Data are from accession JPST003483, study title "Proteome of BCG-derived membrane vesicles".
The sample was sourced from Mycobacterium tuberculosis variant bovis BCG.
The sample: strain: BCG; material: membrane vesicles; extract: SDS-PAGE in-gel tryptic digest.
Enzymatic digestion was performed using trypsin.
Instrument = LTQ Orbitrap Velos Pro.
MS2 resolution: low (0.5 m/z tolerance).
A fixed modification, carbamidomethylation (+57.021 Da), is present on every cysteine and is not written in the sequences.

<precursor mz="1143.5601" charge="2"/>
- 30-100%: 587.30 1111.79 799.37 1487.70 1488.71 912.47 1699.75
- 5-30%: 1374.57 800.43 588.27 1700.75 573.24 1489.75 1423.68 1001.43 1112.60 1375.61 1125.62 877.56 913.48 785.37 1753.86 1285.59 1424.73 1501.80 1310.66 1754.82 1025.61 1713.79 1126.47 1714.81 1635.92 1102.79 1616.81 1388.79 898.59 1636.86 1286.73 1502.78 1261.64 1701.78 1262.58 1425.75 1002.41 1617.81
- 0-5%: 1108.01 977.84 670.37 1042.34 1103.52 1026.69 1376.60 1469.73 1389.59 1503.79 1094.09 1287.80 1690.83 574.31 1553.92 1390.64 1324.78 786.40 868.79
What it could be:
1. GFQSIHESDM[Oxidation]LLLPDPE[Methyl]TAR	uncertain, 60%
Neutral mass: 2285.106 Da
Assigned peaks: 587.30 [y5], 588.27 [y5 M+1], 670.37 [b6], 799.37 [y7 or b7], 877.56 [y15^2], 912.47 [y8], 913.48 [y8 M+1], 1001.43 [b9], 1002.41 [b9 M+1], 1025.61 [y9], 1026.69 [y9 M+1], 1261.64 [b11], 1262.58 [b11 M+1], 1285.59 [y11], 1286.73 [y11 M+1], 1374.57 [b12], 1375.61 [b12 M+1], 1487.70 [y13], 1488.71 [y13 M+1], 1616.81 [y14], 1617.81 [y14 M+1], 1699.75 [b15], 1700.75 [b15 M+1], 1753.86 [y15], 1754.82 [y15 M+1]